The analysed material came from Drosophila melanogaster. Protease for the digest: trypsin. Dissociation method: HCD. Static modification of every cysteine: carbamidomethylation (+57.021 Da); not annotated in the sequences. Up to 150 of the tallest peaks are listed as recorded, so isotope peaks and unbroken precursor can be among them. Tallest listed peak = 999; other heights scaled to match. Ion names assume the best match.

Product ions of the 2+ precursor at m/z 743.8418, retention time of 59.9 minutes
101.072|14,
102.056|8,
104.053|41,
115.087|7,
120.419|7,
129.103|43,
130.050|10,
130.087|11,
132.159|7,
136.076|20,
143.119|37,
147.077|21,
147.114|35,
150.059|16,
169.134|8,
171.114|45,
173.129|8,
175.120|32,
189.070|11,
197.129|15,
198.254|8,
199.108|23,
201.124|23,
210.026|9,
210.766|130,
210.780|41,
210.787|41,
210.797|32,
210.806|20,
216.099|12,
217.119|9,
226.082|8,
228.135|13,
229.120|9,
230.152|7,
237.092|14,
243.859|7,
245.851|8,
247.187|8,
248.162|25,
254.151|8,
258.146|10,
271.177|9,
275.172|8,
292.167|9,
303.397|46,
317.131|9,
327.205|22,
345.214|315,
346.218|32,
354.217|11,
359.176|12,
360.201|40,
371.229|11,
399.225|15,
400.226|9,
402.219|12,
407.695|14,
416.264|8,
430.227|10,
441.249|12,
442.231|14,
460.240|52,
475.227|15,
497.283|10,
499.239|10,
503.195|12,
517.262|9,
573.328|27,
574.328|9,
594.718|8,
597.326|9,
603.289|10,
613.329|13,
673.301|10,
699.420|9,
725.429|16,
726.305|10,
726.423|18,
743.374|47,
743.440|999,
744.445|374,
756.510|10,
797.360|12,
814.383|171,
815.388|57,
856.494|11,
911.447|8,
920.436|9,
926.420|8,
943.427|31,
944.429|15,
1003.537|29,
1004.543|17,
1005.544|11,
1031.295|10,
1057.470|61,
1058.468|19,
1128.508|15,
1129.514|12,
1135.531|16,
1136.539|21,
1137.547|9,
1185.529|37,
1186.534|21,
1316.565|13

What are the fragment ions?
y7 814.383, y9 1057.470, y7 isotope 815.388, b2 171.114, imm(M) 104.053, y3 360.201, a2 143.119, y11 1185.529, y1 175.120, y8 943.427, y11 isotope 1186.534, y9 isotope 1058.468, y4 475.227, y8 isotope 944.429, y10 1128.508, imm(Q) 101.072, y7 2+ 407.695, y12 1316.565, y10 isotope 1129.514, y7-NH3 797.360, b4 359.176, y5 603.289, b7 673.301, imm(E) 102.056

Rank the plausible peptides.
{"GLMGANEPNQDGQR": "high"}

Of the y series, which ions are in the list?
y1, y3, y4, y5, y7, y8, y9, y10, y11 and y12.

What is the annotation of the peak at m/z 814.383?
m/z 814.383 represents y7, namely the last 7 residues (PNQDGQR), charge 1+.

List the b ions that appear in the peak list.
b2, b4 and b7.

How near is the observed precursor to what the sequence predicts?
We calculate m/z 743.8388, so the error is +4.0 ppm.